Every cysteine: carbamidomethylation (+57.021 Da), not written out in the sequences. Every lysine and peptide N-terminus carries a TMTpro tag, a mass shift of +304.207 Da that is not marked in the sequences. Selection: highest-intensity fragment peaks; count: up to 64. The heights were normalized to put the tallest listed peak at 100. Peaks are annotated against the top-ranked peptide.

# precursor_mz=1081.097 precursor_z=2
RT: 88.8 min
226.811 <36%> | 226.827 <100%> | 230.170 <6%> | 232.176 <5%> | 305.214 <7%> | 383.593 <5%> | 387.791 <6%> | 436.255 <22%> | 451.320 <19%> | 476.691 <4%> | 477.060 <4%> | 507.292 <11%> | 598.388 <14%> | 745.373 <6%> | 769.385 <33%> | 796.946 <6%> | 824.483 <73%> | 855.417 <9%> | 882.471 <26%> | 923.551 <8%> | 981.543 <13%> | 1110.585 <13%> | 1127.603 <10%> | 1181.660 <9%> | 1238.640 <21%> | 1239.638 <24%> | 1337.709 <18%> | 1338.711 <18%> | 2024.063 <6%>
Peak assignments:
mz,ion
451.320,y(1) +K
598.388,y(2) +F
824.483,y(4) +PE
923.551,y(5) +V
436.255,b(1) +M
507.292,b(2) +A
769.385,b(4) +FD
882.471,b(5) +L
981.543,b(6) +V
1110.585,b(7) +E
1238.640,b(8) +Q
1337.709,b(9) +V
305.214,tag ion
1239.638,b(8) isotope
1338.711,b(9) isotope
Best match: MAFDLVEQVPEFK
P(correct): 0.99
Other candidates: none found
Modifications: only the fixed ones
Calculated mass: 2160.1786 Da
Share of listed intensity explained: 60%
Protein match: AMP-ligase (Bd3151, Q6MIK4)
Organism: Bdellovibrio bacteriovorus
Residues the ladder does not order: F3-D4, P10-E11

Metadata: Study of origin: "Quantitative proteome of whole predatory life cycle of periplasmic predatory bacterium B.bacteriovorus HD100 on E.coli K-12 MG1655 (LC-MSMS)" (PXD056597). organism=Bdellovibrio bacteriovorus HD100. Sample details: strain: HD100 and K-12 MG1655; material: cell pellet; genotype: wild type; medium: Ca/HEPES buffer. The enzyme used for digestion was trypsin. Instrument = Orbitrap Fusion Lumos.